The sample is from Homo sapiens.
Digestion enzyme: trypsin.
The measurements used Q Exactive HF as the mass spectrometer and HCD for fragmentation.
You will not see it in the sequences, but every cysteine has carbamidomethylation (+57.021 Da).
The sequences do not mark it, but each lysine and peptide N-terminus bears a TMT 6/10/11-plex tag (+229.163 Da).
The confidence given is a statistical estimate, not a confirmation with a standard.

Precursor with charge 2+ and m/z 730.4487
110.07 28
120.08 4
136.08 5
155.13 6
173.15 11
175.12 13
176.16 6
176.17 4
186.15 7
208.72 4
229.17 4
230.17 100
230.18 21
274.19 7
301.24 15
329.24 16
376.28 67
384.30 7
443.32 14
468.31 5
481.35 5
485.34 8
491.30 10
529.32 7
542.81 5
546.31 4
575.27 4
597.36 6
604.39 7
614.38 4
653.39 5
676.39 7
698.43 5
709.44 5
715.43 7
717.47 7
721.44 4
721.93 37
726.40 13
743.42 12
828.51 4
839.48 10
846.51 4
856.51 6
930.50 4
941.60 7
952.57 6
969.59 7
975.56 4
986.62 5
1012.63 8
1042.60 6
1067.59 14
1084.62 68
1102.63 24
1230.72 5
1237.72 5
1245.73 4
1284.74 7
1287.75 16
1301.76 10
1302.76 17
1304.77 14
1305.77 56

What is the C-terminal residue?
K (lysine).

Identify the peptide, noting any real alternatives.
VREELIDK
Confidence: 0.99
Competing matches: none

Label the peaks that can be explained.
230.17  cleaved tag
301.24  a1+
329.24  b1+
376.28  y1+
468.31  b2-NH3+
485.34  b2+
491.30  y2+
542.81  b7++
597.36  b3-NH3+
604.39  y3+
614.38  b3+
715.43  a4+
717.47  y4+
721.44  precursor-H2O++
721.93  precursor-NH3++
726.40  b4-NH3+
743.42  b4+
828.51  y5-H2O+
839.48  b5-NH3+
846.51  y5+
856.51  b5+
941.60  a6+
952.57  b6-NH3+
969.59  b6+
975.56  y6+
1067.59  b7-NH3+
1084.62  b7+

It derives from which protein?
Isoleucine--tRNA ligase, cytoplasmic (IARS1, P41252), residues 809 to 816.

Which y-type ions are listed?
y1, y2, y3, y4, y5 and y6.

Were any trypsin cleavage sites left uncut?
Number missed: 1, directly after R2.

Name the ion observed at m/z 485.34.
For m/z 485.34, the assignment is b2+: the first 2 residues (VR), charge 1+.